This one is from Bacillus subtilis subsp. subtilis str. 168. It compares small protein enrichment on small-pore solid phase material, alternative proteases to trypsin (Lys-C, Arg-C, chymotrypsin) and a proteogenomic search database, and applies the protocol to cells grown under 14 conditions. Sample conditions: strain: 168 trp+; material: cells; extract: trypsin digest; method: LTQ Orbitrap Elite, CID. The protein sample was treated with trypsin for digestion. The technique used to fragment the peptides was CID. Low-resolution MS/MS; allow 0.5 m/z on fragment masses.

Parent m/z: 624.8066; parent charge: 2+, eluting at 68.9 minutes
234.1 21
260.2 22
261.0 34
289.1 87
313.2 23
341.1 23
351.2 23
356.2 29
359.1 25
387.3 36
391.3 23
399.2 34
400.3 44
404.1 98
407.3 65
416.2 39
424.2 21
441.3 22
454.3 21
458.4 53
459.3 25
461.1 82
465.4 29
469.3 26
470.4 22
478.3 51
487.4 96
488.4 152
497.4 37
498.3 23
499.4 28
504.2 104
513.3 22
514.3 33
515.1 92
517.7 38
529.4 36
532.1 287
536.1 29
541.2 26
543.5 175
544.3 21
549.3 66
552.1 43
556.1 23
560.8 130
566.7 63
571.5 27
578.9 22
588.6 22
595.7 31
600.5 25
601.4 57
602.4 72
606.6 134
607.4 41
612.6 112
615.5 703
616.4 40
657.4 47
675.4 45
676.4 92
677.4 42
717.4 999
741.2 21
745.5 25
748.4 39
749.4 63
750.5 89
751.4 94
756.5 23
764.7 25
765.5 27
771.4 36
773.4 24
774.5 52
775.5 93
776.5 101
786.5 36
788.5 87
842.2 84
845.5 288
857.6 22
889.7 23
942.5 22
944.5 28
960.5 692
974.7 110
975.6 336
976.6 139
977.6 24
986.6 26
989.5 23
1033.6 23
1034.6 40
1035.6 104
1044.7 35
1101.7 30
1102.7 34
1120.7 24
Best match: [Carbamidomethyl]-AC[Carbamidomethyl]DGAPAAAFLK [80%]
What each peak is: 260.2 y2, 261.0 a2, 289.1 b2, 404.1 b3, 407.3 y3, 461.1 b4, 478.3 y4, 504.2 a5, 515.1 b5-NH3, 532.1 b5, 549.3 y5, 560.8 y11²⁺, 615.5 prec-H2O²⁺, 717.4 y7, 788.5 y8, 845.5 y9, 942.5 y10-H2O, 960.5 y10, 989.5 b10